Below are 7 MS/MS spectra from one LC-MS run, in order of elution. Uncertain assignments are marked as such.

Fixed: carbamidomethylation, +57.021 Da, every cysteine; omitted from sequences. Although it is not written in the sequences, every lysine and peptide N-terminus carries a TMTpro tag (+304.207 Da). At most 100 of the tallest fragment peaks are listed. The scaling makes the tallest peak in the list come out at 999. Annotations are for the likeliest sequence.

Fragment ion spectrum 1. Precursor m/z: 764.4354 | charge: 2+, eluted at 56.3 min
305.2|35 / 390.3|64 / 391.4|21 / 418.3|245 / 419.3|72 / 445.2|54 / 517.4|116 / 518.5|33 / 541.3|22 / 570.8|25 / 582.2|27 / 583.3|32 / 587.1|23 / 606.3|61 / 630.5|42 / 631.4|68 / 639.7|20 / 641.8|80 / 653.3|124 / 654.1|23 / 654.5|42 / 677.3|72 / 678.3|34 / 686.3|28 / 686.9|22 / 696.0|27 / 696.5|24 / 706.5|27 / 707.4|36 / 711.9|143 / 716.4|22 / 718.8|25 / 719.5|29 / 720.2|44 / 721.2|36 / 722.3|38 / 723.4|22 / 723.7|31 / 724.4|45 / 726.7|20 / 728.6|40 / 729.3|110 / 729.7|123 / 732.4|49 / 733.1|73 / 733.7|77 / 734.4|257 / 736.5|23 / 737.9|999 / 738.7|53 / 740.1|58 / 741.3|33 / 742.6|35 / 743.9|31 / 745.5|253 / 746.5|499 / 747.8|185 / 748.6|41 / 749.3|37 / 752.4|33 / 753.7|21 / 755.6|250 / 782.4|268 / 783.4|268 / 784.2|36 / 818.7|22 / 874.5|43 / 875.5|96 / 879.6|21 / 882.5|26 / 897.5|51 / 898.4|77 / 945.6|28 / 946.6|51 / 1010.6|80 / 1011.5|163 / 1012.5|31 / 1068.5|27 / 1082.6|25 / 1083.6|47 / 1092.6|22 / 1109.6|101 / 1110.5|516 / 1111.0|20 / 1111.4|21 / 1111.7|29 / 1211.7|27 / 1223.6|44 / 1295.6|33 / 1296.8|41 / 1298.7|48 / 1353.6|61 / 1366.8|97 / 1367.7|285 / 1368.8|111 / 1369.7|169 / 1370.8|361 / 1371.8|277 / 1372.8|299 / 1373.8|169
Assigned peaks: y5 = 445.2; y6 +H = 582.2; y7 +A = 653.3; y8 +E = 782.4; y9 +D = 897.5; y10 +L = 1010.6; y11 +V = 1109.6; b1 +I = 418.3; b2 +V = 517.4; b3 +L = 630.5; b4 +D = 745.5; b5 +E = 874.5; b6 +A = 945.6; b7 +H = 1082.6; y11-17 = 1092.6; a1 = 390.3; b1 isotope = 419.3; b2 isotope = 518.5; y7 isotope = 654.1
Shortlist:
1) IVLDEAHGAAAR as its M+1 isotope [very strong]

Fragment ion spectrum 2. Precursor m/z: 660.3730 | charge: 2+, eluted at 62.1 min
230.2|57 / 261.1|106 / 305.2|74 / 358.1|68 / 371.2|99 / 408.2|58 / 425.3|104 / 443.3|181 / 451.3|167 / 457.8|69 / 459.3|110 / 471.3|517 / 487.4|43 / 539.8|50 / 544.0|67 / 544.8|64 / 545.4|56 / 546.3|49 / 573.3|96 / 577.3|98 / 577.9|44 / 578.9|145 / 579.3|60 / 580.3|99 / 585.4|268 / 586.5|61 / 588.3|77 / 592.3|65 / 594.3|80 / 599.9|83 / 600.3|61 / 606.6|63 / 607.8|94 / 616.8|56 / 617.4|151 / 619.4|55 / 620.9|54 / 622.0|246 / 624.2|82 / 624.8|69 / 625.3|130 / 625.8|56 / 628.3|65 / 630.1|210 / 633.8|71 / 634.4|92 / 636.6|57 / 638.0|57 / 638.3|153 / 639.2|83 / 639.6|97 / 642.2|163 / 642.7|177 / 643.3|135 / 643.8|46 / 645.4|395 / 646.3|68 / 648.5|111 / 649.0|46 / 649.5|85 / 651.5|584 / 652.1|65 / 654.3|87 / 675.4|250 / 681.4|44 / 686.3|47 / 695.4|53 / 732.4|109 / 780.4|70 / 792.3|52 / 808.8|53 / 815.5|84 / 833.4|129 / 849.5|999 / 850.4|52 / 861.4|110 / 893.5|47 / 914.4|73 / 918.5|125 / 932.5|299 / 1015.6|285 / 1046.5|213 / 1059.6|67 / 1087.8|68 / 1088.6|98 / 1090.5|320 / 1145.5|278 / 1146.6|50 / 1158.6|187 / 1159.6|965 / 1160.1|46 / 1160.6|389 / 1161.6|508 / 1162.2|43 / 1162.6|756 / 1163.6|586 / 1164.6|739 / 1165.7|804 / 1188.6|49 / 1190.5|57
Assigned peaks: y4 = 487.4; y5 +T = 588.3; y6 +S = 675.4; y7 +W = 861.4; y8 +G = 918.5; b2 +PG = 459.3; b3 +W = 645.4; b4 +S = 732.4; b5 +T = 833.4; b6 +V = 932.5; b7 +N = 1046.5; b8 +V = 1145.5; y3-17 = 371.2; b6-18 = 914.4; a3 = 617.4; precursor-18^2+ = 651.5; b3 isotope = 646.3; b8 isotope = 1146.6
Shortlist:
1) PGWSTVNVR [very strong]

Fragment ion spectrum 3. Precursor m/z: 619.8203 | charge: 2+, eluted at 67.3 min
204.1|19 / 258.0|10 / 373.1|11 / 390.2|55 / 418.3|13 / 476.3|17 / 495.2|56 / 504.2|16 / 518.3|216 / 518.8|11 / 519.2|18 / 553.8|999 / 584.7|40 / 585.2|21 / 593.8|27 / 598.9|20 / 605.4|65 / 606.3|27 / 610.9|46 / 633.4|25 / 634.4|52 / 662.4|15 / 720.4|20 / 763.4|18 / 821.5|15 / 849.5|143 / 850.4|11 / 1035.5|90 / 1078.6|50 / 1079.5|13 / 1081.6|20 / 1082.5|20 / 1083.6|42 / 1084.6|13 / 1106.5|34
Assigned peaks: y2 +AN = 204.1; y3 +W = 390.2; b3 +TNL = 633.4; b4 +S = 720.4; b5 +E = 849.5; b6 +W = 1035.5; b7 +A = 1106.5; a3 = 605.4; a7 = 1078.6; precursor-18^2+ = 610.9; b5 isotope = 850.4
Shortlist:
1) TNLSEWAN [very strong]

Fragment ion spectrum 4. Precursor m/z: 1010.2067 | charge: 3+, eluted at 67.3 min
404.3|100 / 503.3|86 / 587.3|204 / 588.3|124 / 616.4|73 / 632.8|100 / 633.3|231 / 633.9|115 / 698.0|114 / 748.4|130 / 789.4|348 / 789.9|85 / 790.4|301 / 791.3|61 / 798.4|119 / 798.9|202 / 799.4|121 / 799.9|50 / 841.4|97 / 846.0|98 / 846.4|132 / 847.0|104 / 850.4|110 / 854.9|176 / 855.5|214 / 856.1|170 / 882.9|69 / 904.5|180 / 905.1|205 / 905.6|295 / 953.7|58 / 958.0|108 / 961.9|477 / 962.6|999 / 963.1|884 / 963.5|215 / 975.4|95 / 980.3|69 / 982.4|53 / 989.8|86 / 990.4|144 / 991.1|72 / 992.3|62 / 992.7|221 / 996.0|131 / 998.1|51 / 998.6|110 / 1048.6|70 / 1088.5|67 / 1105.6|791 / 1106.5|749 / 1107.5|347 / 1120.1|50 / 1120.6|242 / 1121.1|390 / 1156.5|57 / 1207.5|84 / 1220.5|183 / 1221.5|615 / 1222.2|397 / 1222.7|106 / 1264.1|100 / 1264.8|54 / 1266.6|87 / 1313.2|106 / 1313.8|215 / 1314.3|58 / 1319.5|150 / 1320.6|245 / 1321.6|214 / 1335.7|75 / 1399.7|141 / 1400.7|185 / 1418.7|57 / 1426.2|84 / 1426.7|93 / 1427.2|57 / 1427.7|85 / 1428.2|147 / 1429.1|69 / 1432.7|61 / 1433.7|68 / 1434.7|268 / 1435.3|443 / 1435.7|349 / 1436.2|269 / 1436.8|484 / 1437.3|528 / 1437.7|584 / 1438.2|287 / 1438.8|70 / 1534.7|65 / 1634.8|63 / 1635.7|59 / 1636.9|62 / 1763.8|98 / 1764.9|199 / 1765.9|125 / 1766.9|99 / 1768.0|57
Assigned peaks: none made
Shortlist: no peptide assigned

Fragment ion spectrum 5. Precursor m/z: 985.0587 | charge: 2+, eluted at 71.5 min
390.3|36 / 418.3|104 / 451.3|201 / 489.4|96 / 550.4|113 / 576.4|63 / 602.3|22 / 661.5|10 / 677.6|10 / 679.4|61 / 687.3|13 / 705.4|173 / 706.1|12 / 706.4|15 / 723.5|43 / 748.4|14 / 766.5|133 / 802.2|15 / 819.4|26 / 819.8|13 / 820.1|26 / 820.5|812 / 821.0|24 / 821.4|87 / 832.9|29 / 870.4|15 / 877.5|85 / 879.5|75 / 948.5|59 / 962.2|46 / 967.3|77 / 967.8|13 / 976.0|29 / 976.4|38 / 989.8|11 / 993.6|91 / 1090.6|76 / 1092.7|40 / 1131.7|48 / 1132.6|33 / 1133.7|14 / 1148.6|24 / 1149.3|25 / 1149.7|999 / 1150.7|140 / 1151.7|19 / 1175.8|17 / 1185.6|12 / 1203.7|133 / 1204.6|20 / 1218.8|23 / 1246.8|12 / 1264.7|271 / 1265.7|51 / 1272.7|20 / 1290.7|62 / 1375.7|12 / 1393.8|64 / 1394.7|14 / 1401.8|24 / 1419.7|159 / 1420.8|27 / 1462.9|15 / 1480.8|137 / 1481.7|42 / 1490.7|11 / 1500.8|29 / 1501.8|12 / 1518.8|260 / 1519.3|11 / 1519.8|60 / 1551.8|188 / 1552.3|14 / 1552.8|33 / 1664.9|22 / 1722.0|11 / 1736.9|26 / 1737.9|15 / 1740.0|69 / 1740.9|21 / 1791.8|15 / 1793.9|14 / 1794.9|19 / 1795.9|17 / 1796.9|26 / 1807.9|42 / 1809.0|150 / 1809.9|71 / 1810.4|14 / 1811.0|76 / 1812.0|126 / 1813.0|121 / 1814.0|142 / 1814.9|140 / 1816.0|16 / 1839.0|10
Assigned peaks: y1 +K = 451.3; y2 +V = 550.4; y3 +E = 679.4; y4 +S = 766.5; y5 +L = 879.5; y6 +N = 993.6; y7 +V = 1092.7; y8 +G = 1149.7; y9 +N[Deamidated] = 1264.7; y10 +E = 1393.8; y11 +S = 1480.8; y12 +A = 1551.8; b1 +L = 418.3; b2 +A = 489.4; b3 +S = 576.4; b4 +E = 705.4; b5 +N[Deamidated] = 820.5; b6 +G = 877.5; b8 +VN = 1090.6; b9 +L = 1203.7; b10 +S = 1290.7; b11 +E = 1419.7; b12 +V = 1518.8; y8-18 = 1131.7; b10-18 = 1272.7; b11-18 = 1401.8; b12-18 = 1500.8; a1 = 390.3; a7 = 948.5; y8 isotope = 1150.7; b9 isotope = 1204.6; y9 isotope = 1265.7; y10 isotope = 1394.7; b11 isotope = 1420.8; y11 isotope = 1481.7
Shortlist:
1) LASEN[Deamidated]GVNLSEVK [very strong]

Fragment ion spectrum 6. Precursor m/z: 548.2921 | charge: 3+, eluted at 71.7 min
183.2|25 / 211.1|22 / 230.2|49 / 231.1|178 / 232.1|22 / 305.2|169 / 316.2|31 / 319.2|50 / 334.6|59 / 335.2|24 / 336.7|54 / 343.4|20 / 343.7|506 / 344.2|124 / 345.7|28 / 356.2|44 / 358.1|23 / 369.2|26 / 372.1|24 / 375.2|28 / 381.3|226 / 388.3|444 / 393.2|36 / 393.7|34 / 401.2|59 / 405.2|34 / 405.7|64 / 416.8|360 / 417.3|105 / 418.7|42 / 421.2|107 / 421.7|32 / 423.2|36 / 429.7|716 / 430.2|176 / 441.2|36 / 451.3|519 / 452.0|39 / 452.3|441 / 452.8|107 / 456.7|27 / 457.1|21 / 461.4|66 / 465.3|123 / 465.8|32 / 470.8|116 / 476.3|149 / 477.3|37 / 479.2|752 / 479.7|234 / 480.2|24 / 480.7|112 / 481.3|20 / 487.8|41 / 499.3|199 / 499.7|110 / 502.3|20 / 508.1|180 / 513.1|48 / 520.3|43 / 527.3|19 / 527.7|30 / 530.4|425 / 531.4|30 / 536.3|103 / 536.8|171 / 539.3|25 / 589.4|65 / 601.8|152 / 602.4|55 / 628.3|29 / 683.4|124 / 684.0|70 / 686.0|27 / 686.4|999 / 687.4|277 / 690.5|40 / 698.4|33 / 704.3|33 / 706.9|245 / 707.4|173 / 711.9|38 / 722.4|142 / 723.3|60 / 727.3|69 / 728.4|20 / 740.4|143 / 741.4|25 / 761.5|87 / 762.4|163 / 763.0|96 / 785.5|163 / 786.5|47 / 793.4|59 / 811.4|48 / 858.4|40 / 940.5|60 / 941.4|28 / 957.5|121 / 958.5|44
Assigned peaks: y4 = 441.2; y7 +GEL = 740.4; y8 +A = 811.4; b2 +NG = 476.3; b4 +TL = 690.5; b5 +A = 761.5; b6^2+ +A = 416.8; b10^2+ = 601.8; b13^2+ +YGT = 762.4; y5-18 or b9-18^2+ = 536.3; y6 or b11^2+ = 683.4; b2 isotope = 477.3; y7 isotope = 741.4
Shortlist:
1) NGTLAAAGELYGTT [strong]

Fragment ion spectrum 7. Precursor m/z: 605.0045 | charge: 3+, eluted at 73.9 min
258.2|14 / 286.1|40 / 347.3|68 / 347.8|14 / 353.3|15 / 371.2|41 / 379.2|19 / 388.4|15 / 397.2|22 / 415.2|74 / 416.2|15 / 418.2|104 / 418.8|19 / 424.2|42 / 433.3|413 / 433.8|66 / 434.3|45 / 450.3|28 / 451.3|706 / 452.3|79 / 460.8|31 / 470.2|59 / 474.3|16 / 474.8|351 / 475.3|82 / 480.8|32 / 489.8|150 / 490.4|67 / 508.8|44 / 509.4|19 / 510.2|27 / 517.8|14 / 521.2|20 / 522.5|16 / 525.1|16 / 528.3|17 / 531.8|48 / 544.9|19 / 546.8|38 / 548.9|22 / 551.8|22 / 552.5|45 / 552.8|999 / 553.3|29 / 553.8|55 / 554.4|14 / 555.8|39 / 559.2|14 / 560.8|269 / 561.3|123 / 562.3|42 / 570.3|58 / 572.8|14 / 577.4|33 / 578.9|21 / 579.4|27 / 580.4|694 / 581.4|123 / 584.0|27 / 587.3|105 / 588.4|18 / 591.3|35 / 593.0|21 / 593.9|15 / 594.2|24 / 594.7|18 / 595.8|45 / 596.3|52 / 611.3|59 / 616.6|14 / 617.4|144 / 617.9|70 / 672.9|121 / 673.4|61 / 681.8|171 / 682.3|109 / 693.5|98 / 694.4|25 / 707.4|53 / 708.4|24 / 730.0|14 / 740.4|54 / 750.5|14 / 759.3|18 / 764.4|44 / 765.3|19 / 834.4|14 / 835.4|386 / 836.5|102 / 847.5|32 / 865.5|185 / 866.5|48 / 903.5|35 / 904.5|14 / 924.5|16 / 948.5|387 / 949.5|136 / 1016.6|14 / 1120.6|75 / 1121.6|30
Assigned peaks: y1 +K = 451.3; y2 +E = 580.4; y3 +L = 693.5; y3^2+ = 347.3; y5 +N[Deamidated]G = 865.5; y6^2+ +I = 489.8; b3 +ESW = 707.4; b4 +G = 764.4; b5 +A = 835.4; b5^2+ = 418.2; b6 +I = 948.5; b6^2+ = 474.8; b8 +N[Deamidated]G = 1120.6; b8^2+ = 560.8; b9^2+ +L = 617.4; b10^2+ +E = 682.3; y5-18 = 847.5; b10-18^2+ = 672.9; y5^2+ or y1-18 = 433.3; y1 isotope = 452.3; y2 isotope = 581.4; y3 isotope = 694.4; b3 isotope = 708.4; b4 isotope = 765.3; b5 isotope = 836.5; y5 isotope = 866.5; b6 isotope = 949.5; b8 isotope = 1121.6
Shortlist:
1) ESWGAIN[Deamidated]GLEK [very strong]

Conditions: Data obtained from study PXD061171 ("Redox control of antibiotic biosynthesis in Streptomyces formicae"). Origin (species): Streptomyces formicae. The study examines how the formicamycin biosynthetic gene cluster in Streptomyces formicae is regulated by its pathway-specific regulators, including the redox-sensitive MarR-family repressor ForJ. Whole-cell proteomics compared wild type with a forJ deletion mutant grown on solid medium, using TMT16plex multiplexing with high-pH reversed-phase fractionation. Sample details: material: whole-cell biomass; medium: SFM agar; time: 5 days growth. Cleavage enzyme: trypsin. Instrument: Orbitrap Eclipse, CID. Fragment tolerance: 0.5 m/z.